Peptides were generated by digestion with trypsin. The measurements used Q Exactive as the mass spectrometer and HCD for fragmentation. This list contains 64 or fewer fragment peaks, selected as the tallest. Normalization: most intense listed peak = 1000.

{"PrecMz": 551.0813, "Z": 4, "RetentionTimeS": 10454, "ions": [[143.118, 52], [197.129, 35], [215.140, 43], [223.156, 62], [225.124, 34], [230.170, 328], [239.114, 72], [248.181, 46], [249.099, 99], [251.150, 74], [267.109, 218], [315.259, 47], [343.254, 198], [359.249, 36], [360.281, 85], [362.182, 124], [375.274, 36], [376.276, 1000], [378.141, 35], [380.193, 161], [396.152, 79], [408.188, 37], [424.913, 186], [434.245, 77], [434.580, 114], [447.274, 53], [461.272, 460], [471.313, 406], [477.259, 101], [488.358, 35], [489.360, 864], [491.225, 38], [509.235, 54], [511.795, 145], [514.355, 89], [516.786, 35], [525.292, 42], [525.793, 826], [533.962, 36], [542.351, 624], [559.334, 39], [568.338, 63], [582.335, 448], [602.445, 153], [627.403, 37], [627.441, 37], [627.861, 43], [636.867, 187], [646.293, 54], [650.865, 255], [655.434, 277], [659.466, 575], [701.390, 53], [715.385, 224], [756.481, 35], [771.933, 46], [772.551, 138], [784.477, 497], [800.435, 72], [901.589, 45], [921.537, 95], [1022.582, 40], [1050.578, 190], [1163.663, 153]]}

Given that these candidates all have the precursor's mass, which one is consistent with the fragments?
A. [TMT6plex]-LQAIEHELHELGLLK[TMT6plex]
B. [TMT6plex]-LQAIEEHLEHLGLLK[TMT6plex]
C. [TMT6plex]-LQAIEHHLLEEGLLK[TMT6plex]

Option: A; peptide: [TMT6plex]-LQAIEHELHELGLLK[TMT6plex].

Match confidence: secure
Labelled peaks:
- int LH-CO, 223.16
- cleaved tag, 230.17
- int EH-CO, 239.11
- int EH-H2O, 249.10
- int LH, 251.15
- int EH, 267.11
- a1, 315.26
- b1, 343.25
- y1-NH3, 359.25
- int IEH-H2O, 362.18
- y1, 376.28
- int EHE-H2O, 378.14
- int IEH, 380.19
- int EHE, 396.15
- b9^3, 434.25
- b9^3 isotope, 434.58
- b6^2, 461.27
- b2, 471.31
- b10^3, 477.26
- y2, 489.36
- int IEHE, 509.24
- a3, 514.36
- b7-H2O^2, 516.79
- b7^2, 525.79
- b12^3, 533.96
- b3, 542.35
- b8^2, 582.34
- y3, 602.45
- a4, 627.44
- b9^2, 650.87
- b4, 655.43
- y4, 659.47
- b10^2, 715.39
- a5, 756.48
- b11^2, 771.93
- y5, 772.55
- b5, 784.48
- b12^2, 800.44
- y6, 901.59
- b6, 921.54
- a7, 1022.58
- b7, 1050.58
- b8, 1163.66